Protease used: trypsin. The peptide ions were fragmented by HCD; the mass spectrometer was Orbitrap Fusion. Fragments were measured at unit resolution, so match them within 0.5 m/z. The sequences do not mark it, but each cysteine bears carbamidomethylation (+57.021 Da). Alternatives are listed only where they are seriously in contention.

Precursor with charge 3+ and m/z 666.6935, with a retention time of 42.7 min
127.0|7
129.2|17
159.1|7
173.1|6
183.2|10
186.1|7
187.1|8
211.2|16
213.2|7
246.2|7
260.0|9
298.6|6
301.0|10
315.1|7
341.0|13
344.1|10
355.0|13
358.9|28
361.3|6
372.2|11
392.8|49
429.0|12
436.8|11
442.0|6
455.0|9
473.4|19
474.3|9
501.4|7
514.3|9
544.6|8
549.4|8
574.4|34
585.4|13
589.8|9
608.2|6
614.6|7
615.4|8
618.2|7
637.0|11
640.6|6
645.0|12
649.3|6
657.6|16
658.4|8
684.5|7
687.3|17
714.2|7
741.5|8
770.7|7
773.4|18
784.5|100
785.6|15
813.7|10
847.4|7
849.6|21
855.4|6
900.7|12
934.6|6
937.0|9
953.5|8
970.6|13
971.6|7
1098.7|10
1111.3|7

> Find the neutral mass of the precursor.
1997.059 Da, obtained as 3 × (m/z − 1.00728).

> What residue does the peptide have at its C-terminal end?
R (arginine).

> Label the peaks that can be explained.
246.2,y(2) +AR
473.4,y(4) +VQ
574.4,y(5) +T
687.3,y(6) +L
784.5,y(7) +P
392.8,y(7)^2
970.6,y(9) +GE
1098.7,y(10) +Q
714.2,y(13)^2 +KTV
770.7,y(14)^2 +L
514.3,y(14)^3
849.6,y(16)^2 +AS
301.0,b(4)
372.2,b(5) +A
900.7,b(10)
953.5,y(9)-NH3
442.0,b(10)-H2O^2
773.4,a(9)
785.6,y(7)+i
971.6,y(9)+i

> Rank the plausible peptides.
GGGEASLKTVQGEPLTVQAR
Estimated confidence: 99%